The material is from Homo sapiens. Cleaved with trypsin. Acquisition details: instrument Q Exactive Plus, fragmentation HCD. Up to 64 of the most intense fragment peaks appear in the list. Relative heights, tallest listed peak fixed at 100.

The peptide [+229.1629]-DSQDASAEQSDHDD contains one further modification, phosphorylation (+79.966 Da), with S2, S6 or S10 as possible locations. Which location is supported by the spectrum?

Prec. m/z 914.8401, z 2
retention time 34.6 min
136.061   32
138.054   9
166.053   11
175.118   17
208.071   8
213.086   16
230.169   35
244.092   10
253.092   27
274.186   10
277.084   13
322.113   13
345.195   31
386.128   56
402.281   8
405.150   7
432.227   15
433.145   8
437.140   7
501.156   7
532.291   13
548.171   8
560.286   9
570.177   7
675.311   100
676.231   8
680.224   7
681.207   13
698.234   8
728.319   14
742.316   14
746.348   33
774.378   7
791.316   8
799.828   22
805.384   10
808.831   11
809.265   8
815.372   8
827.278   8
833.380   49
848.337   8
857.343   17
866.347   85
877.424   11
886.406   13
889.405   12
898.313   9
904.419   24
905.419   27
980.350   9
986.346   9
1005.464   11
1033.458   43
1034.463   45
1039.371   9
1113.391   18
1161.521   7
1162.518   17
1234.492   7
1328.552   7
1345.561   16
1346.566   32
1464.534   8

Site = S10; peptide = [+229.1629]-DSQDASAEQS[+79.9663]DHDD. A modification at S10 accounts for b6 at 833.380, b7 at 904.419 and b8 at 1033.458, whereas one at S6 does not. S10 fits b4 at 675.311, b6 at 833.380 and b8 at 1033.458; the alternative, S2, fails to.

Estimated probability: 0.99
Annotated peaks: 675.311 (b4), 386.128 (y3), 833.380 (b6), 1034.463 (b8 isotope), 1033.458 (b8), 230.169 (whole tag), 746.348 (b5), 345.195 (b1), 905.419 (b7 isotope), 904.419 (b7), 1345.561 (b11-H3PO4), 432.227 (b2), 886.406 (b7-H2O), 532.291 (a3), 1005.464 (a8), 805.384 (a6), 898.313 (y8-H3PO4), 560.286 (b3), 815.372 (b6-H2O), 698.234 (y6-H3PO4), 827.278 (y7-H3PO4), 501.156 (y4), 570.177 (y5-H3PO4), 1161.521 (b9)